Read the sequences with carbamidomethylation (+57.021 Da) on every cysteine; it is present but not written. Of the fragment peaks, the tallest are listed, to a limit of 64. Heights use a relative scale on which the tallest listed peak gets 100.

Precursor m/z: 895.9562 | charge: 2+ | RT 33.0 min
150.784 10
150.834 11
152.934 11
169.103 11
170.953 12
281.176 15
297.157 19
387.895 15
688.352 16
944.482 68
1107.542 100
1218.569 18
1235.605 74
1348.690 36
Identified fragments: 944.482 y9; 1107.542 y10; 1235.605 y11; 1348.690 y12; 1218.569 y11-17; 297.157 b4-18
Proposed peptides: {"GGSIQLQYGAQAEAIER": "fairly confident, 90%"}
Molecular formula: C76H123N23O27; Bond coverage: 4 of 16; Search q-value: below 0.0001; Source protein: Uncharacterized protein (Fjoh_2218, A5FHS7); Residues: 135-151; Organism: Flavobacterium johnsoniae; Residues the ladder does not order: G1-Q5, G9-R17

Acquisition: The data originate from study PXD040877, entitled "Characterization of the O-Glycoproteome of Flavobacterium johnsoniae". Sample source (organism): Flavobacterium johnsoniae UW101. Recorded for this sample: strain: UW101; extract: SDS-PAGE gel bands, trypsin digest. Cleavage enzyme: trypsin. The mass spectrometer used for acquisition was Orbitrap Fusion Lumos.